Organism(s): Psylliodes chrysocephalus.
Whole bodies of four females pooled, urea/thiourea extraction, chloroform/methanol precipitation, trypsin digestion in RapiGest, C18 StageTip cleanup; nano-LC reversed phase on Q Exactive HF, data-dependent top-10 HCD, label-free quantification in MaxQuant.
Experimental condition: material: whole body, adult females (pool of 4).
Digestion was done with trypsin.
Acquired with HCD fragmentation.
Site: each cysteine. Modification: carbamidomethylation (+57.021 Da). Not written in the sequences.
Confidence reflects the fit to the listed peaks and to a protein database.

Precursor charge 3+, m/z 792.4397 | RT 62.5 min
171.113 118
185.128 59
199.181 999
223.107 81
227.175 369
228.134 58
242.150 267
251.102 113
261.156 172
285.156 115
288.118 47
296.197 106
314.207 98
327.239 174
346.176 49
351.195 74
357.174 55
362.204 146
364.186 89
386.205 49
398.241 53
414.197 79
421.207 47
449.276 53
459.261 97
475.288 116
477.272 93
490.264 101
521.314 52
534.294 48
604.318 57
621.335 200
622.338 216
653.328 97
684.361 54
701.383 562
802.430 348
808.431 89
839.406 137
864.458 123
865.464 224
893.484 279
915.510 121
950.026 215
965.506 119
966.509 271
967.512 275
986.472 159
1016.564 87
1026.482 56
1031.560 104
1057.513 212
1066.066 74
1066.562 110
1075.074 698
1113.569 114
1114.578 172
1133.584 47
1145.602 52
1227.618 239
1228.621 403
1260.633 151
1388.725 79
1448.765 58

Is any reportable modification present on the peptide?
None.

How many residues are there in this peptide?
Length: 21 residues.

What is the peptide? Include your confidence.
LISYIGLNLKDETITPELTNK 0.99

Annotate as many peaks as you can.
171.113 = internal IG, 199.181 = a2, 223.107 = internal SY-CO, 227.175 = b2, 228.134 = internal LN, 251.102 = internal SY, 261.156 = y2, 285.156 = internal GLN, 296.197 = b3-H2O, 314.207 = b3, 346.176 = internal ISY-H2O, 351.195 = y6++, 362.204 = y3, 364.186 = internal ISY, 398.241 = internal IGLN, 421.207 = internal SYIG, 449.276 = a4, 459.261 = b4-H2O, 475.288 = y4, 477.272 = b4, 684.361 = y6-NH3, 701.383 = y6, 802.430 = y7, 808.431 = y14++, 893.484 = y16++, 915.510 = y8, 950.026 = y17++, 1016.564 = y9, 1031.560 = y18++, 1066.066 = y19-H2O++, 1066.562 = y19-NH3++, 1075.074 = y19++, 1145.602 = y10, 1260.633 = y11, 1388.725 = y12